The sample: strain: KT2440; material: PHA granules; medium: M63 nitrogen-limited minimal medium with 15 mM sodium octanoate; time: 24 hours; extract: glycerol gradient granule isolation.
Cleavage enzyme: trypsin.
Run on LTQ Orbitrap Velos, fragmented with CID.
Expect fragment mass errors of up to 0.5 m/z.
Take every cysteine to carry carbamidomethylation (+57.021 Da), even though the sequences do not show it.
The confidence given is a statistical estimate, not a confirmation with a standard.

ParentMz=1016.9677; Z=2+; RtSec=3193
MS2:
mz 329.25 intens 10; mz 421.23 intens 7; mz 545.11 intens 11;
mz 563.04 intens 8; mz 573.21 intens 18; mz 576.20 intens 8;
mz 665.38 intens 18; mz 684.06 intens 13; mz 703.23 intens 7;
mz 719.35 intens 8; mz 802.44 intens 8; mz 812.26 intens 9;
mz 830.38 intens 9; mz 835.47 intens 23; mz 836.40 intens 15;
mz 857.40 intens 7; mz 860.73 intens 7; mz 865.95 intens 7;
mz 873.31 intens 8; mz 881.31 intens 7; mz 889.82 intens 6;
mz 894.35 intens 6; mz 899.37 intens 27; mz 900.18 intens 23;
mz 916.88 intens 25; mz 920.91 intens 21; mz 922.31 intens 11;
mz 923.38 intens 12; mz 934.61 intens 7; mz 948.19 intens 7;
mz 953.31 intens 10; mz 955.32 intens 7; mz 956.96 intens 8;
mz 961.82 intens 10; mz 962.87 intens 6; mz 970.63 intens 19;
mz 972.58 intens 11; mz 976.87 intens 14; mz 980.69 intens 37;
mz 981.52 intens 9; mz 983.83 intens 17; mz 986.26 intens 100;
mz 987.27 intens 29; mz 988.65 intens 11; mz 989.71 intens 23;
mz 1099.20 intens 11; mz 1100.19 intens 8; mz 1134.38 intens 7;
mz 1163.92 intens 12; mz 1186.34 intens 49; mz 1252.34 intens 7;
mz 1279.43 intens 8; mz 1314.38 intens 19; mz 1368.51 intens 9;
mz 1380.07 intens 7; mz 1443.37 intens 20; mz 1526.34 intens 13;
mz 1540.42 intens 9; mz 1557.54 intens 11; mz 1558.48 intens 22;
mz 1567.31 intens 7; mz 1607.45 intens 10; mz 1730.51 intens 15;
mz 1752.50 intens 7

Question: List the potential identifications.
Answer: SGFALNEQSISSM[Oxidation]GTGFAGR
Conf.: 0.99

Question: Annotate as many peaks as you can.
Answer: b6-NH3 at 573.21 | y7 at 665.38 | b7 at 719.35 | y8 at 812.26 | b8-NH3 at 830.38 | y9-H2O at 881.31 | y9 at 899.37 | y10 at 986.26 | y10 iso1 at 987.27 | y11 at 1099.20 | y11 iso1 at 1100.19 | b11 at 1134.38 | y12 at 1186.34 | y13 at 1314.38 | b13 at 1368.51 | y14 at 1443.37 | b15 at 1526.34 | y15-NH3 at 1540.42 | y15 at 1557.54 | b17 at 1730.51

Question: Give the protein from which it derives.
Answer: Long-chain fatty acid transporter (PP_1689, Q88M85), residues 24 to 43.

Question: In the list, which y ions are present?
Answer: y7, y8, y9, y10, y11, y12, y13, y14 and y15.

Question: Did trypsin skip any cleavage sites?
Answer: None present.